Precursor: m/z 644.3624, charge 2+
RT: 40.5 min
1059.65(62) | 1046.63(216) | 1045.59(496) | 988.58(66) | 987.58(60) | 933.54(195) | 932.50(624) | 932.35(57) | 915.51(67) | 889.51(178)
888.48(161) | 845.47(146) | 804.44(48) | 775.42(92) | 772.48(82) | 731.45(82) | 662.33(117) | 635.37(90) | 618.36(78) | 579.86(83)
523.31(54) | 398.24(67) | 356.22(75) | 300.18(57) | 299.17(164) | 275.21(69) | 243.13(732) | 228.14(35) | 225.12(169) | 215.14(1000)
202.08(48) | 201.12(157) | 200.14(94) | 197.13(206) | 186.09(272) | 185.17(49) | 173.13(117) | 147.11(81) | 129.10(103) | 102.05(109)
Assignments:
147.11 y1
275.21 y2
845.47 y7
932.50 y8
1045.59 y9
523.31 y9^2+
243.13 b2
356.22 b3
129.10 y1-18
225.12 b2-18
102.05 a1
215.14 a2
173.13 LS-28 internal
200.14 NL-28 internal
201.12 LS internal
202.08 SN internal
228.14 NL internal
Match: (+42.01)-SLLSNLDEVKK
Confidence: firm, 99%
Monoisotopic mass: 1286.7082 Da; Precursor mass error: +1.6 ppm; Share of listed intensity explained: 62%; Bond coverage: 5 of 10; Protein match: Programmed cell death 6-interacting protein (PDCD6IP, Q8WUM4); Location: 554-564; Organism: Homo sapiens; Measured neutral mass: 1286.710 Da

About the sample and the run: The sample was sourced from Homo sapiens. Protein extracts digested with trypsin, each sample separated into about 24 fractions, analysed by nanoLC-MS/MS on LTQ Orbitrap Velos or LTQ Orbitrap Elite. Digested with trypsin. The data were collected using HCD fragmentation.